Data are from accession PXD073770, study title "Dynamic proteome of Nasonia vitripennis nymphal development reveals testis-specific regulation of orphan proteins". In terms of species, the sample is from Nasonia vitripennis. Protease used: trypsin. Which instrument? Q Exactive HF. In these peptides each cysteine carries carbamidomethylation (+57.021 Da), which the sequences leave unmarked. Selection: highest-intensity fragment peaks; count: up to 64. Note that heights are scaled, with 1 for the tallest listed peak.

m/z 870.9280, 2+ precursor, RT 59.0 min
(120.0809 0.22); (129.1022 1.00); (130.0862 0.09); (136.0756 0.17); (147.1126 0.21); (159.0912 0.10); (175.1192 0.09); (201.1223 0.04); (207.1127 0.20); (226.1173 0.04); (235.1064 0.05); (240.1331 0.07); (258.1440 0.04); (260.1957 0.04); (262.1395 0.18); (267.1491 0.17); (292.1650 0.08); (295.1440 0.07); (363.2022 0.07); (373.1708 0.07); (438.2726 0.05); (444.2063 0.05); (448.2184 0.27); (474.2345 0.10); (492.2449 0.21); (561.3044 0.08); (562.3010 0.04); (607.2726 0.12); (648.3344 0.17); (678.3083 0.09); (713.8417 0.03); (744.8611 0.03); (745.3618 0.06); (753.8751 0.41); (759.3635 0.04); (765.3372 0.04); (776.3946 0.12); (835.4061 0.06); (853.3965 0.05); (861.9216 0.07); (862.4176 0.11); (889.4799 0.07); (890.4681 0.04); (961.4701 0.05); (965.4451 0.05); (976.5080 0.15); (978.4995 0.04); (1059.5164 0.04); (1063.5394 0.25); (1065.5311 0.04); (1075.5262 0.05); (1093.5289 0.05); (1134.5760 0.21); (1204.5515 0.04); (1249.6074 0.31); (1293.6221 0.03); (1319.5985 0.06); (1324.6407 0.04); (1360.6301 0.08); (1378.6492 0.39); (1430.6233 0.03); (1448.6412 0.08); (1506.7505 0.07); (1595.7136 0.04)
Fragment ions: y1 147.1126 | y2 262.1395 | y3 448.2184 | y4 561.3044 | y5 648.3344 | y6 776.3946 | y7 889.4799 | y8 976.5080 | y9 1063.5394 | y10 1134.5760 | y11 1249.6074 | y12 1378.6492 | y13 1506.7505 | y13^2 753.8751 | y14^2 835.4061 | b2 235.1064 | b3 363.2022 | b4 492.2449 | b5 607.2726 | b6 678.3083 | b7 765.3372 | b12 1293.6221 | y1-18 129.1022 | y1-17 130.0862 | y6-17 759.3635 | y12-18 1360.6301 | y13-18^2 744.8611 | y13-17^2 745.3618 | b4-18 474.2345 | a2 207.1127 | prec-18^2 861.9216 | prec-17^2 862.4176 | internal SL 201.1223 | internal KE-18 240.1331 | internal KE 258.1440 | internal YK 292.1650 | internal KED 373.1708 | internal KEDA 444.2063 | immonium Y 136.0756 | immonium W 159.0912
Call: AYKEDASSLQSLWDK
Estimated confidence: firm, 99%
PTMs: none; Molecular formula: C77H117N19O27; Calculated monoisotopic mass: 1739.8366 Da; Error: +2.8 ppm; Intensity explained: 80%; Backbone bonds with an ion: 14 of 14; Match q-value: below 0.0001; From protein: Dipeptidyl peptidase 3 (100117644, A0A7M7H393); Position in protein: 188-202; Organism: Nasonia vitripennis; Residues whose order the peaks leave open: none
Likely co-fragmented peptide: FFEDENDEETQVLK, charge 2, m/z 871.89; its peaks: y2 260.1957 | b2 295.1440 | y9 1075.5262 | y11 1319.5985 | y12 1448.6412 | y13 1595.7136